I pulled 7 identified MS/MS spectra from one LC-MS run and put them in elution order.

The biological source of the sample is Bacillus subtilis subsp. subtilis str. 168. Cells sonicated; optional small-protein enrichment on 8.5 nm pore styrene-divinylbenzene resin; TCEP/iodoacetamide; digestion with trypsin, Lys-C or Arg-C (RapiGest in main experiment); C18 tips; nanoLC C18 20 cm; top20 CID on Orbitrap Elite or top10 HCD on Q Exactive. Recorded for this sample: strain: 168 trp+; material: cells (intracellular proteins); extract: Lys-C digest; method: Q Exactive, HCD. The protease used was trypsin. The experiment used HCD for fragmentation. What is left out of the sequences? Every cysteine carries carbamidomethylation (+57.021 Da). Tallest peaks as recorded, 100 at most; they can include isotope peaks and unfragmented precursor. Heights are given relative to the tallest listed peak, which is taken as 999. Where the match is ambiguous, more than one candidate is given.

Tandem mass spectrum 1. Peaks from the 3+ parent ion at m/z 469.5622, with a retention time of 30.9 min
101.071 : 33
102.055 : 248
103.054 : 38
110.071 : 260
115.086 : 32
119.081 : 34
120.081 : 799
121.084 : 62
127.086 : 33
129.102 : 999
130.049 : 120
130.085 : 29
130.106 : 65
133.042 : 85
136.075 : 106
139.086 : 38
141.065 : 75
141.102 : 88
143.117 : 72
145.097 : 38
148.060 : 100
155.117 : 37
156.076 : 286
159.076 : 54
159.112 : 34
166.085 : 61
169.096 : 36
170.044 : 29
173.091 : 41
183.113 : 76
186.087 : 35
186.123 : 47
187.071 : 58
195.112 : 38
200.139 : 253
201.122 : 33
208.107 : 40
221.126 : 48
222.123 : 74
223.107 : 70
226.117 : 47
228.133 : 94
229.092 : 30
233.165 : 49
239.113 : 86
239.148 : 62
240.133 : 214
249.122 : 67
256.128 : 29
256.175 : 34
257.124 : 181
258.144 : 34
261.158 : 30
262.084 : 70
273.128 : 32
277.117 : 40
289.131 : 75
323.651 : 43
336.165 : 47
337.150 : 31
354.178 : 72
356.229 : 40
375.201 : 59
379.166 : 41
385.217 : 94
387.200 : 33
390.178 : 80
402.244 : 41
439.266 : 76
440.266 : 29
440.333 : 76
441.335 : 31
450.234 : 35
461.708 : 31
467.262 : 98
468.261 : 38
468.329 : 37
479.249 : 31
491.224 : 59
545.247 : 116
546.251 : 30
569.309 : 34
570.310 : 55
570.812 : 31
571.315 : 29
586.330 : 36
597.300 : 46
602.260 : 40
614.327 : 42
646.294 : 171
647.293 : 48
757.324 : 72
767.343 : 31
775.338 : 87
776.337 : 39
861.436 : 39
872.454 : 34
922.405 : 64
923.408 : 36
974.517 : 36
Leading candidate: EKNLFETCKTH, probability 0.99
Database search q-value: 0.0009; Order taken from the database: E1-K2, N3-L4
Labelled peaks:
102.055  a(1)
110.071  immonium H
120.081  immonium F
121.084  immonium F M+1
133.042  immonium C(cam)
156.076  y(1)
239.113  y(2)-H2O
240.133  b(2)-H2O
257.124  y(2)
258.144  b(2)
273.128  y(4)++
323.651  y(5)++
354.178  b(3)-H2O
356.229  internal-KNL
375.201  internal-NLF
379.166  y(6)-H2O++
385.217  y(3)
390.178  internal-TCK
461.708  y(7)++
467.262  b(4)-H2O
468.261  b(4)-H2O M+1
491.224  internal-TCKT
545.247  y(4)
546.251  y(4) M+1
614.327  b(5)-H2O
646.294  y(5)
647.293  y(5) M+1
757.324  y(6)-H2O
775.338  y(6)
776.337  y(6) M+1
922.405  y(7)
923.408  y(7) M+1

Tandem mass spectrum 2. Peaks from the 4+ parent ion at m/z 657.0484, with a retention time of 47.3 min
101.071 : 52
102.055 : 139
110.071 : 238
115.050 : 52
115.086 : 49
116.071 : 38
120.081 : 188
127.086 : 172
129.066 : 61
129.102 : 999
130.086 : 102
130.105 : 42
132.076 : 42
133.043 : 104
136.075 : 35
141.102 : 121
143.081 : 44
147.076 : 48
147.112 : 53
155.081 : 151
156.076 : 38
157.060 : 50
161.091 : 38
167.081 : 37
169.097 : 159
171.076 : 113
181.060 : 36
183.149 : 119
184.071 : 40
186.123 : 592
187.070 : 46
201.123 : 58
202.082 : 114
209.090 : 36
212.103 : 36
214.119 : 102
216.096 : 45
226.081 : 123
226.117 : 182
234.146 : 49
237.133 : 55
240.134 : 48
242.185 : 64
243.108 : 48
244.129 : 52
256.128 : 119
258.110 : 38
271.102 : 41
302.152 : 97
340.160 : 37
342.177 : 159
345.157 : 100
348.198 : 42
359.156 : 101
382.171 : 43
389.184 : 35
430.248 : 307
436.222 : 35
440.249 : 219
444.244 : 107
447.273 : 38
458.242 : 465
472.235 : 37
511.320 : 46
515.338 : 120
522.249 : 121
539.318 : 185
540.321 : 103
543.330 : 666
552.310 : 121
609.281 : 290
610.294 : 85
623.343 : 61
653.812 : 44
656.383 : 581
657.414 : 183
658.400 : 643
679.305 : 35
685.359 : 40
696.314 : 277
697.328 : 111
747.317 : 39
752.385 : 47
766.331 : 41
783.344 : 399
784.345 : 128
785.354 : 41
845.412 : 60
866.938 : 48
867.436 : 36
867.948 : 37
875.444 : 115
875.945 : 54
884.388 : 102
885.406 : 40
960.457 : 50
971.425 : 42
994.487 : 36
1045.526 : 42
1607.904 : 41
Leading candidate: DKDLKDTFNTSSTSNSTSSSSSNSK, probability 0.90
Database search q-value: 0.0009; Order taken from the database: D1-K2, K5-N15, S21-N23
Labelled peaks:
120.081  immonium F
129.102  y(1)-H2O
130.086  y(1)-NH3
130.105  y(1)-H2O M+1
147.112  y(1)
171.076  b(3)-H2O++
226.117  b(2)-H2O
234.146  y(2)
244.129  b(2)
359.156  b(3)
444.244  a(4)
472.235  b(4)
522.249  y(5)
609.281  y(6)
696.314  y(7)
783.344  y(8)
784.345  y(8) M+1
785.354  y(8) M+2
884.388  y(9)
971.425  y(10)

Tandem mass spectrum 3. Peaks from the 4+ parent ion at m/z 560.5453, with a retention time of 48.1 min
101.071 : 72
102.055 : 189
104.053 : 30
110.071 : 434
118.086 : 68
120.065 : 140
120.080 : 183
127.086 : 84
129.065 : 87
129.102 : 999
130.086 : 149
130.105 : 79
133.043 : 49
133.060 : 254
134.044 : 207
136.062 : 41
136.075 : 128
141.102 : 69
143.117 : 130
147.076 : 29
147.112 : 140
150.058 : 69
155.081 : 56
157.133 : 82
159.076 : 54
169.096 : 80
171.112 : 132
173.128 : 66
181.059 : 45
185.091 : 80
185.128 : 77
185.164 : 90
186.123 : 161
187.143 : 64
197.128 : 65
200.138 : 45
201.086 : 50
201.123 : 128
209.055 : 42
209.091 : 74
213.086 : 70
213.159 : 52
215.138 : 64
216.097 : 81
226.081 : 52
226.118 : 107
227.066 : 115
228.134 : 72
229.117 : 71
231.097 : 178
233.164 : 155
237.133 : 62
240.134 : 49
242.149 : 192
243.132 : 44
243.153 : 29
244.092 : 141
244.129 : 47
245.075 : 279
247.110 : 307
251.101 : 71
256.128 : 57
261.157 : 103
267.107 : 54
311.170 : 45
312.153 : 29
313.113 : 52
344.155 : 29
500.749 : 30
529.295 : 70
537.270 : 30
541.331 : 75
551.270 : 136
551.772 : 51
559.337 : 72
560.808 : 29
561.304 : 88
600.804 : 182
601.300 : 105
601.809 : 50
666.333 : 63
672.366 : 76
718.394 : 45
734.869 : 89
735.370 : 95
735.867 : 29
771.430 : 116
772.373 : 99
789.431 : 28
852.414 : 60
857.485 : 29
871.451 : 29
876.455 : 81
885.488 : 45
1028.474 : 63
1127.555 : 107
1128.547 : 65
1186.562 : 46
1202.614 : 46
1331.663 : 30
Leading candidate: KTNQTVVHEDNAAIRGMINK, probability 0.90
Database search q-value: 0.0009; Order taken from the database: K1-V6, D10-I14, R15-I18
Labelled peaks:
101.071  immonium Q
102.055  immonium E
104.053  immonium M
110.071  immonium H
129.102  y(1)-H2O
130.086  y(1)-NH3
130.105  y(1)-H2O M+1
147.112  y(1)
240.134  y(6)+++
244.129  y(2)-NH3
261.157  y(2)
666.333  y(12)++
672.366  b(6)
718.394  y(6)
734.869  y(13)++
735.370  y(13)++ M+1
735.867  y(13)++ M+2
771.430  b(7)
885.488  y(8)-NH3
1202.614  y(11)
1331.663  y(12)

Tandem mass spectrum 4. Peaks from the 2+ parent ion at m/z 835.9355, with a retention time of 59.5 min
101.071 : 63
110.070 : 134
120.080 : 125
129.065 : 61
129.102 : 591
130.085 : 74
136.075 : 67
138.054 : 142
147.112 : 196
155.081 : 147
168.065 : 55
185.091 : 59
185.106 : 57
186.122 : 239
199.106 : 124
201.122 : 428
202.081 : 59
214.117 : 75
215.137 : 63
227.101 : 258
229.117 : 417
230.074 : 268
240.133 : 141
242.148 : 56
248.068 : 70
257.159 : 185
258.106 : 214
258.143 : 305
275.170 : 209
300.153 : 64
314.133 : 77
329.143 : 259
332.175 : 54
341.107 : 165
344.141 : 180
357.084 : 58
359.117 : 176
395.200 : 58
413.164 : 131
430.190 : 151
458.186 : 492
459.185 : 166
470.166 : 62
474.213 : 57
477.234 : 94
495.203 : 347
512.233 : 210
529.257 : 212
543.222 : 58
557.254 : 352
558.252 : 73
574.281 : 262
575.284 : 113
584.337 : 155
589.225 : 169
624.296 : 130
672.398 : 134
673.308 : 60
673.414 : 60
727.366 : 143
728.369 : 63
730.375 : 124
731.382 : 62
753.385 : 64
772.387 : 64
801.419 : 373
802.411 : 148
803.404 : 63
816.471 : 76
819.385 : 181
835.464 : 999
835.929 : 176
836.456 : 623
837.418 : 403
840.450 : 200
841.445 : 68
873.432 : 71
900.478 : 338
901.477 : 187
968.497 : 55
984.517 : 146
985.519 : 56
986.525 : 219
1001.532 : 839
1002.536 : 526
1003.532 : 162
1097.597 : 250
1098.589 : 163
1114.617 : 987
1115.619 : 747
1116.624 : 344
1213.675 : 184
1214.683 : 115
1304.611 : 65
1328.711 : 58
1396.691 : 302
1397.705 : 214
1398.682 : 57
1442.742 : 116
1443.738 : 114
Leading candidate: VEDNVLTVARPSDQK, probability 0.99
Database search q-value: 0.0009; Order taken from the database: V1-E2, S12-D13
Labelled peaks:
101.071  immonium Q
129.102  y(1)-H2O
130.085  y(1)-NH3
147.112  y(1)
185.091  internal-PS
186.122  internal-NV-CO
201.122  a(2)
202.081  internal-DN-CO
214.117  internal-NV
215.137  internal-LT
229.117  b(2)
230.074  internal-DN
257.159  y(2)-H2O
258.143  y(2)-NH3
275.170  y(2)
329.143  internal-DNV
341.107  internal-EDN-H2O
344.141  b(3)
359.117  internal-EDN
430.190  a(4)
458.186  b(4)
477.234  y(4)
529.257  a(5)
557.254  b(5)
574.281  y(5)
575.284  y(5) M+1
730.375  y(6)
731.382  y(6) M+1
753.385  b(7)-H2O
801.419  y(7)
835.929  parent++
900.478  y(8)
901.477  y(8) M+1
984.517  y(9)-NH3
985.519  y(9)-NH3 M+1
1001.532  y(9)
1002.536  y(9) M+1
1003.532  y(9) M+2
1097.597  b(10)
1114.617  y(10)
1115.619  y(10) M+1
1116.624  y(10) M+2
1213.675  y(11)
1214.683  y(11) M+1
1396.691  b(13)
1397.705  b(13) M+1
1442.742  y(13)
1443.738  y(13) M+1

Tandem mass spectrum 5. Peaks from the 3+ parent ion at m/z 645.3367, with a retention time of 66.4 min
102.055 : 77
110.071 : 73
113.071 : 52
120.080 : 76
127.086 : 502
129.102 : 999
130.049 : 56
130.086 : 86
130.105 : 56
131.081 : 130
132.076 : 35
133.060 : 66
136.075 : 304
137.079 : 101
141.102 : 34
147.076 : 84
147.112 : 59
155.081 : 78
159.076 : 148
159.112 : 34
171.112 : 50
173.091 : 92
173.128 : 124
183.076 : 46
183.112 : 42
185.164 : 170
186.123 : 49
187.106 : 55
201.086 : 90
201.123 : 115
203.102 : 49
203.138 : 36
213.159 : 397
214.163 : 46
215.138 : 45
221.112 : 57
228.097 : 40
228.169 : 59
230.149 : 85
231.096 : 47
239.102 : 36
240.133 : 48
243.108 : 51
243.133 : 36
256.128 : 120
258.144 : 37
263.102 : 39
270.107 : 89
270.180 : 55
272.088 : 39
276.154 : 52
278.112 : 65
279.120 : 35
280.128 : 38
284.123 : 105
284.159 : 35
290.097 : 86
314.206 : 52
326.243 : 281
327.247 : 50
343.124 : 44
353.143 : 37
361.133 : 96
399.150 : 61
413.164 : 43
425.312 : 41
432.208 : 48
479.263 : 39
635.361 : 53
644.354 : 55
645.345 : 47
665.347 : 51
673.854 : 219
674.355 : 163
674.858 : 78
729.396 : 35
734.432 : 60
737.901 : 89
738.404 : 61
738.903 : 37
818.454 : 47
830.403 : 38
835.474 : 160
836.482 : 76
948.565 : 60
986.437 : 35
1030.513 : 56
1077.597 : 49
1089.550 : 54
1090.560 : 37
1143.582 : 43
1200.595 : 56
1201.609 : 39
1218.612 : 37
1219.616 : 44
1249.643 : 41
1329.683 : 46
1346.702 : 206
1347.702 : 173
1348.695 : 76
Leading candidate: ASSDVKPGDELTVRFGQK, probability 0.99
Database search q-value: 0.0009; Order taken from the database: A1-S2, S3-D4, G8-D9, F15-Q17
Labelled peaks:
102.055  immonium E
120.080  immonium F
129.102  y(1)-H2O
130.086  y(1)-NH3
130.105  y(1)-H2O M+1
131.081  a(2)
147.112  y(1)
159.076  b(2)
228.097  b(3)-H2O
240.133  y(4)++
258.144  y(2)-NH3
270.107  internal-PGD
272.088  internal-SSD-H2O
290.097  internal-SSD
314.206  internal-LTV
343.124  b(4)-H2O
361.133  b(4)
399.150  internal-PGDE
479.263  y(4)
635.361  y(5)
665.347  y(12)-NH3++
673.854  y(12)++
674.355  y(12)++ M+1
674.858  y(12)++ M+2
729.396  y(13)-NH3++
734.432  y(6)
737.901  y(13)++
738.404  y(13)++ M+1
738.903  y(13)++ M+2
818.454  y(7)-NH3
835.474  y(7)
836.482  y(7) M+1
948.565  y(8)
986.437  b(10)
1077.597  y(9)
1249.643  y(11)
1329.683  y(12)-NH3
1346.702  y(12)
1347.702  y(12) M+1
1348.695  y(12) M+2

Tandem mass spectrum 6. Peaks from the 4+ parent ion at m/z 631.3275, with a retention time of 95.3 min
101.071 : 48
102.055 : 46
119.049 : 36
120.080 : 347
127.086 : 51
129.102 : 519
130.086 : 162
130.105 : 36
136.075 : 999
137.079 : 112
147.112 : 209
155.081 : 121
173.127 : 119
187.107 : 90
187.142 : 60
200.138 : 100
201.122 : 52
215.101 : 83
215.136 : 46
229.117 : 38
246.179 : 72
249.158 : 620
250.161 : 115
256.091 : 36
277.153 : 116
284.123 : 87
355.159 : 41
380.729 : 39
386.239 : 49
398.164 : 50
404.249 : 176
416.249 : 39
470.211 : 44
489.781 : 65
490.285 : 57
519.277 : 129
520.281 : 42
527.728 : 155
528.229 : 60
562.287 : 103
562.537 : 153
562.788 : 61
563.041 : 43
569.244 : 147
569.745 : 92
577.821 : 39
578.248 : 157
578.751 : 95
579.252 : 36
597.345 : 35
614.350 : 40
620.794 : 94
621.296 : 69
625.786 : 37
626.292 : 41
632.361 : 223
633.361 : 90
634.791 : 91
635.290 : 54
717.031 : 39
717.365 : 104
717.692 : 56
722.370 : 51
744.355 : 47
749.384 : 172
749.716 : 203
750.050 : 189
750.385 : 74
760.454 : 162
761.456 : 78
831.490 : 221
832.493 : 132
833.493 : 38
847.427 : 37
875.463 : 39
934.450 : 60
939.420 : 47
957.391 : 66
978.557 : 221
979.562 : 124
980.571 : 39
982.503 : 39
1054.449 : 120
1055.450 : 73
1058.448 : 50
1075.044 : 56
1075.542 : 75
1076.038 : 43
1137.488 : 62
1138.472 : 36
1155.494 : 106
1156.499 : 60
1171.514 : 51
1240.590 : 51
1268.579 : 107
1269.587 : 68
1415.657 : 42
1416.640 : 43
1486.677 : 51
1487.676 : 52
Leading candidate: IYPGENVGRGGDDTLFAKIDGTVK, probability 0.99
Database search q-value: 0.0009; Order taken from the database: I1-Y2, G4-V7, G8-L15, K18-I19, G21-T22
Labelled peaks:
102.055  immonium E
120.080  immonium F
127.086  internal-PG-CO
129.102  y(1)-H2O
130.086  y(1)-NH3
130.105  y(1)-H2O M+1
136.075  immonium Y
137.079  immonium Y M+1
147.112  y(1)
155.081  internal-PG
173.127  internal-TV-CO
187.142  internal-TL-CO
200.138  internal-AK
201.122  internal-TV
215.136  internal-TL
229.117  internal-ID
246.179  y(2)
249.158  a(2)
250.161  a(2) M+1
277.153  b(2)
284.123  internal-PGE
380.729  y(7)++
386.239  y(4)-H2O
398.164  internal-PGEN
404.249  y(4)
416.249  y(8)++
489.781  y(9)++
490.285  y(9)++ M+1
519.277  y(5)
520.281  y(5) M+1
562.287  y(22)++++
562.537  y(22)++++ M+1
562.788  y(22)++++ M+2
563.041  y(22)++++ M+3
614.350  y(6)-H2O
717.031  y(21)+++
749.384  y(22)+++
749.716  y(22)+++ M+1
750.050  y(22)+++ M+2
750.385  y(22)+++ M+3
760.454  y(7)
761.456  y(7) M+1
831.490  y(8)
832.493  y(8) M+1
833.493  y(8) M+2
875.463  y(17)++
978.557  y(9)
979.562  y(9) M+1
980.571  y(9) M+2
1075.044  y(21)++
1075.542  y(21)++ M+1
1076.038  y(21)++ M+2

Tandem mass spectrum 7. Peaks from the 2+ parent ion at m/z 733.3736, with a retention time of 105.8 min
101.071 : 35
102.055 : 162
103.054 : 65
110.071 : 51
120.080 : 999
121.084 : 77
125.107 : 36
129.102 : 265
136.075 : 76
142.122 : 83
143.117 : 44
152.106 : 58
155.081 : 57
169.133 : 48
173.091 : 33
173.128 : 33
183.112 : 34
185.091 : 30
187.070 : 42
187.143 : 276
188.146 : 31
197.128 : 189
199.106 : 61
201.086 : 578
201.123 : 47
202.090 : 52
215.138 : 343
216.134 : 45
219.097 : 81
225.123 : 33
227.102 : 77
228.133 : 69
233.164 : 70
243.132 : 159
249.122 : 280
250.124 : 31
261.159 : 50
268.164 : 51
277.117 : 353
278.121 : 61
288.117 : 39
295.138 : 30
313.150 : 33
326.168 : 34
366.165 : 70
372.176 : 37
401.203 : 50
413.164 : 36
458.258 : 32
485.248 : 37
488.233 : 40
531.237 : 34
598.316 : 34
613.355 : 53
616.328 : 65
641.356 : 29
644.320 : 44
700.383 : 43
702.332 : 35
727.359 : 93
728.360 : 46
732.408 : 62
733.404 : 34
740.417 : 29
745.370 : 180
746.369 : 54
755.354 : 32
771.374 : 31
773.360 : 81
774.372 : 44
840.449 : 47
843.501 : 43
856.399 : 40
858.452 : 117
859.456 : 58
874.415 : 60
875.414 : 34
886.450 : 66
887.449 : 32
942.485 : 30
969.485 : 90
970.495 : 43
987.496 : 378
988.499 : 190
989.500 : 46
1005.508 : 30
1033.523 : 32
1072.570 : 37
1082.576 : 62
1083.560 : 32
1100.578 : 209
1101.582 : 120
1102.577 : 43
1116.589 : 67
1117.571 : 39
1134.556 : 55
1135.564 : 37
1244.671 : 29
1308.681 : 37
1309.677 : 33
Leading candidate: LTADSKEIEIFEA, probability 0.99
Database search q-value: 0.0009; Order taken from the database: L1-T2, A3-D4, E12-A13
Labelled peaks:
102.055  immonium E
120.080  immonium F
121.084  immonium F M+1
155.081  internal-TA-H2O
173.091  internal-TA
187.070  internal-AD
187.143  a(2)
188.146  a(2) M+1
197.128  b(2)-H2O
201.086  y(2)-H2O
202.090  y(2)-H2O M+1
215.138  b(2)
216.134  internal-SK
219.097  y(2)
225.123  internal-EI-H2O
233.164  internal-IF-CO
243.132  internal-EI
249.122  internal-FE-CO
250.124  internal-FE-CO M+1
261.159  internal-IF
268.164  b(3)-H2O
277.117  internal-FE
278.121  internal-FE M+1
288.117  internal-TAD
366.165  y(3)
372.176  internal-EIE
401.203  b(4)
458.258  internal-SKEI
485.248  b(9)-H2O++
488.233  b(5)
598.316  b(6)-H2O
616.328  b(6)
727.359  b(7)-H2O
728.360  b(7)-H2O M+1
745.370  b(7)
746.369  b(7) M+1
840.449  b(8)-H2O
858.452  b(8)
859.456  b(8) M+1
969.485  b(9)-H2O
970.495  b(9)-H2O M+1
987.496  b(9)
988.499  b(9) M+1
989.500  b(9) M+2
1082.576  b(10)-H2O
1083.560  b(10)-NH3
1100.578  b(10)
1101.582  b(10) M+1
1102.577  b(10) M+2